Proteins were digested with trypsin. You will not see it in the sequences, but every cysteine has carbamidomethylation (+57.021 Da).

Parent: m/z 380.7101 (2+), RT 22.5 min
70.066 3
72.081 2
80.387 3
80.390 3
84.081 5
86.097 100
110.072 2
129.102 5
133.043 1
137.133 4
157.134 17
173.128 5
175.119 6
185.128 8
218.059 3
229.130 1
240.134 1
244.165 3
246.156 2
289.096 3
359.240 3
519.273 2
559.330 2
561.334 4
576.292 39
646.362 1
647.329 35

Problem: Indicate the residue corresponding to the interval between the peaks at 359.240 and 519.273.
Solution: Here the gap is 160.033, a match for cysteine (C) with carbamidomethylation with its residue mass of 160.031.

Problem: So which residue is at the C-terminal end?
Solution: Residue: arginine (R).

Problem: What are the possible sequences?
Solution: IAGCIAR (prob. 99%)

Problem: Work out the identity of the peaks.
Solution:
* 86.097 = immonium L/I
* 133.043 = immonium C(cam)
* 157.134 = a2
* 175.119 = y1
* 185.128 = b2
* 218.059 = internal GC
* 229.130 = y2-NH3
* 246.156 = y2
* 289.096 = internal AGC
* 359.240 = y3
* 519.273 = y4
* 576.292 = y5
* 647.329 = y6